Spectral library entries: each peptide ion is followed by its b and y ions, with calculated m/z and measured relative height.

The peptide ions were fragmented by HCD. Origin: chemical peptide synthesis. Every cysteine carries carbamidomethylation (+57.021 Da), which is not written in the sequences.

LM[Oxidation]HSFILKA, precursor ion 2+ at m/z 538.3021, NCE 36
218.150:100 (y2);
261.127:17 (b2);
316.647:2 (b5(2+));
331.234:22 (y3);
398.186:22 (b3);
408.242:20 (y7(2+));
444.318:7 (y4);
481.760:11 (y8(2+));
591.386:13 (y5);
632.286:67 (b5);
678.419:20 (y6);
745.370:67 (b6);
815.477:37 (y7);
858.454:14 (b7);
962.513:3 (y8)

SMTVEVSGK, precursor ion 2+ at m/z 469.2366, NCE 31
147.113:5 (y1);
204.134:11 (y2);
219.080:23 (b2);
291.166:39 (y3);
309.676:2 (y6(2+));
320.127:8 (b3);
360.200:1 (y7(2+));
390.235:24 (y4);
519.277:47 (y5);
618.346:35 (y6);
719.393:100 (y7);
850.434:2 (y8)

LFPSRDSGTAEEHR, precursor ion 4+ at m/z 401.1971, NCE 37
156.593:12 (y2(2+));
175.119:94 (y1);
261.160:8 (b2);
285.635:3 (y4(2+));
312.178:100 (y2);
321.154:7 (y5(2+));
441.220:53 (y3);
447.876:1 (y12(3+));
570.263:67 (y4);
622.784:26 (y11(2+));
641.300:50 (y5);
671.311:14 (y12(2+));
742.348:8 (y6);
799.369:4 (y7);
886.401:5 (y8);
1001.428:4 (y9)

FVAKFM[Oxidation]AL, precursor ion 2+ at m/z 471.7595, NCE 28
132.102:9 (y1);
203.139:4 (y2);
247.144:23 (b2);
318.181:2 (b3);
350.174:5 (y3);
370.694:3 (b6(2+));
406.212:2 (b7(2+));
446.276:2 (b4);
497.243:8 (y4);
625.338:8 (y5);
696.375:100 (y6);
740.380:5 (b6);
795.443:16 (y7);
811.417:9 (b7)

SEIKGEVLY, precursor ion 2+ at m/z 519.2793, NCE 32
182.081:100 (y1);
217.082:21 (b2);
295.165:18 (y2);
330.166:7 (b3);
458.261:3 (b4);
515.282:4 (b5);
644.325:34 (b6);
708.393:5 (y6);
743.393:64 (b7);
821.477:8 (y7);
856.477:16 (b8)